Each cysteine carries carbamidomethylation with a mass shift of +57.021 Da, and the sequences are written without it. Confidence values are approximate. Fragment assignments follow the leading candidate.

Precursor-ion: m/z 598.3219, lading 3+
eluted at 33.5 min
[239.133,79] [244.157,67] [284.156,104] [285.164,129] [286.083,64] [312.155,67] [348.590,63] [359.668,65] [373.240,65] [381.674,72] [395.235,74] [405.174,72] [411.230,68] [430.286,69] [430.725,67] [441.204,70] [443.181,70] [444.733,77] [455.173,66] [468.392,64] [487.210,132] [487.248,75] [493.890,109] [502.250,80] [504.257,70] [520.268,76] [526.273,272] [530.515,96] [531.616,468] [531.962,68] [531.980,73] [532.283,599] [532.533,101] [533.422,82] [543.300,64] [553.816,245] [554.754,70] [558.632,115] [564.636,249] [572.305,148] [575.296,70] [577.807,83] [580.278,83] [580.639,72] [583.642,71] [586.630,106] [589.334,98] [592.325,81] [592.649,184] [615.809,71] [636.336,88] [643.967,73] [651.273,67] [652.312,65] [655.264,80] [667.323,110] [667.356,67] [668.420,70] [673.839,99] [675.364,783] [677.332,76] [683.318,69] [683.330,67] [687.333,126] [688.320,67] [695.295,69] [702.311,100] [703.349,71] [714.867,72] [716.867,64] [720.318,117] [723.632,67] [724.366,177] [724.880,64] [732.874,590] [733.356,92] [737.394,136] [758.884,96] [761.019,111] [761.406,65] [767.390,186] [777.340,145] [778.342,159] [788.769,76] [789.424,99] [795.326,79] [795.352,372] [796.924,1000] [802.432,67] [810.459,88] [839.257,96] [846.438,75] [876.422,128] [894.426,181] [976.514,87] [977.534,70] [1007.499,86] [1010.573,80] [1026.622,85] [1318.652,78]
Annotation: 589.33 (y_5) | 553.82 (y_9^2+) | 675.36 (y_11^2+) | 732.87 (y_12^2+) | 796.92 (y_13^2+) | 531.62 (y_13^3+) | 572.31 (b_5) | 687.33 (b_6) | 767.39 (b_13^2+) | 976.51 (y_8-NH3) | 724.37 (y_12-NH3^2+) | 714.87 (b_12-H2O^2+) | 758.88 (b_13-NH3^2+) | 592.33 (prec-H2O^3+) | 592.65 (prec-NH3^3+)
Ranking:
#1 TVKDQDITRFQNSLK	confident, 99%
Theoretical neutral mass: 1791.9479 Da
Explained intensity: 34%
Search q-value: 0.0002
Species: Homo sapiens
Order not shown by the fragments: T1-V2, I7-F10, Q11-S13, L14-K15

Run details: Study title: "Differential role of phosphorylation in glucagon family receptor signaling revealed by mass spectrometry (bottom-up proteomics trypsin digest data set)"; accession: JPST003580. The biological material was derived from Homo sapiens. The sample: strain: FreeStyle 293-F; material: cells; treatment: vehicle (DMSO); time: 10 min. Digested with trypsin.